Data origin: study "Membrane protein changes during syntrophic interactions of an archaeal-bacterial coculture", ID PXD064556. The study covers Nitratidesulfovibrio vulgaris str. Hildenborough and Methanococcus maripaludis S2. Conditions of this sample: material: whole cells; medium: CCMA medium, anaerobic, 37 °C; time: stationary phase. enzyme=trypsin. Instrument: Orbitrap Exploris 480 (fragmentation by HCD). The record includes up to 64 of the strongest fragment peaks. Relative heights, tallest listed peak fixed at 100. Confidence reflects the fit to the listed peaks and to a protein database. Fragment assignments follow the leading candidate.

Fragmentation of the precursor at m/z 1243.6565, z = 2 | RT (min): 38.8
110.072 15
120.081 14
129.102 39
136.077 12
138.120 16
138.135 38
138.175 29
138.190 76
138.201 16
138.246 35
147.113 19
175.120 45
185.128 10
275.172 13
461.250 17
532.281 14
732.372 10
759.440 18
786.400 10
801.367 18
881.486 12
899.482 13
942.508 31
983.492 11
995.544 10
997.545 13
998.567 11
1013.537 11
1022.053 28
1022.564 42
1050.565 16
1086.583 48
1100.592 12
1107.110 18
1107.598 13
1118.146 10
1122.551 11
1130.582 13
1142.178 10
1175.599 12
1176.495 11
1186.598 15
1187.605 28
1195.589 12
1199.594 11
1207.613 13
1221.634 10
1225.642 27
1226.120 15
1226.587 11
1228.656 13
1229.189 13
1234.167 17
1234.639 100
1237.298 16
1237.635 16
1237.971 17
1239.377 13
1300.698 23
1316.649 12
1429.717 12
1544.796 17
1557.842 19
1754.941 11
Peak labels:
* 129.102 = y1-H2O
* 147.113 = y1
* 275.172 = y2
* 461.250 = y3
* 532.281 = y4
* 732.372 = y6
* 801.367 = b8
* 942.508 = y8
* 1013.537 = b21++
* 1022.053 = y19++
* 1022.564 = y19++ M+1
* 1050.565 = y20++
* 1100.592 = y10
* 1107.110 = y21++
* 1186.598 = b12
* 1187.605 = y11
* 1234.639 = precursor-H2O++
* 1300.698 = y12
* 1544.796 = b16
* 1557.842 = y15
* 1754.941 = b18
Putative IDs:
1. GTDLGEDLKTGVLSGTPLAEAWQK, 99%
Molecular formula: C109H176N28O38
Mass error: +11.4 ppm
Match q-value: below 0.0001
From protein: Methyl-accepting chemotaxis protein (DVU_1884, Q72AV6)
Location: 140-163
Organism: Nitratidesulfovibrio vulgaris
Measured neutral mass: 2485.298 Da
Order taken from the database: G1-D3, E6-L8, T10-V12, G15-T16, P17-L18, A19-E20